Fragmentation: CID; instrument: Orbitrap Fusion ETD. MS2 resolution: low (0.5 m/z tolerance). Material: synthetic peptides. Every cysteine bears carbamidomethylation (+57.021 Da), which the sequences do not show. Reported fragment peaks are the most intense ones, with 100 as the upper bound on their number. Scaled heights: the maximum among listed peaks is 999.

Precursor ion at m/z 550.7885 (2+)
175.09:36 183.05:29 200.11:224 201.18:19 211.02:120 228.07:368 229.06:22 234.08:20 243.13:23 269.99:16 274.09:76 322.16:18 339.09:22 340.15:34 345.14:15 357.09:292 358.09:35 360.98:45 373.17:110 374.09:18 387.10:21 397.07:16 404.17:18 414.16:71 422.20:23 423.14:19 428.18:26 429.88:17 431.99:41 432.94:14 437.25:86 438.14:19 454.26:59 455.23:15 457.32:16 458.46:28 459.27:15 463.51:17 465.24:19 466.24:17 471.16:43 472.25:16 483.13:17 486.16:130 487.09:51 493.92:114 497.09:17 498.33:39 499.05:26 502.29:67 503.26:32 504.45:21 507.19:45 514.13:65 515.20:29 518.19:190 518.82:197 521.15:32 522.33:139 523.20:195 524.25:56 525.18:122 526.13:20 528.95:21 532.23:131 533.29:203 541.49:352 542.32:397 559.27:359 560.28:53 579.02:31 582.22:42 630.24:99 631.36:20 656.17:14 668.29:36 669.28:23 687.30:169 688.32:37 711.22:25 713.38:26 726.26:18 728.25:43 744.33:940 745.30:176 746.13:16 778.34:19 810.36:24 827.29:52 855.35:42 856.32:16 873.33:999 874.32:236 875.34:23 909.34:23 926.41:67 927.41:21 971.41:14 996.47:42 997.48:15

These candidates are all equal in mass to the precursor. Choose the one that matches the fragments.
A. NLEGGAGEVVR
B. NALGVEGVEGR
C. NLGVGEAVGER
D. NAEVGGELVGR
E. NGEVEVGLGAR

(A)

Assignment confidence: very strong
Fragment annotation: 873.33 y9 | 744.33 y8 | 228.07 b2 | 559.27 y5 | 541.49 precursor-H2O²⁺ | 357.09 b3 | 874.32 y9 isotope | 200.11 a2 | 745.30 y8 isotope | 687.30 y7 | 525.18 b6-NH3 | 211.02 b2-NH3 | 493.92 y10²⁺ | 373.17 y3 | 630.24 y6 | 437.25 y9²⁺ | 274.09 y2 | 414.16 b4 | 502.29 y4 | 926.41 b10 | 560.28 y5 isotope | 827.29 b9 | 471.16 b5 | 728.25 b8 | 582.22 b7-NH3 | 855.35 y9-H2O | 688.32 y7 isotope | 175.09 y1 | 358.09 b3 isotope | 340.15 b3-NH3 | 711.22 b8-NH3 | 810.36 b9-NH3 | 909.34 b10-NH3 | 339.09 b3-H2O | 927.41 b10 isotope | 526.13 b6-NH3 isotope | 631.36 y6 isotope | 374.09 y3 isotope | 472.25 b5 isotope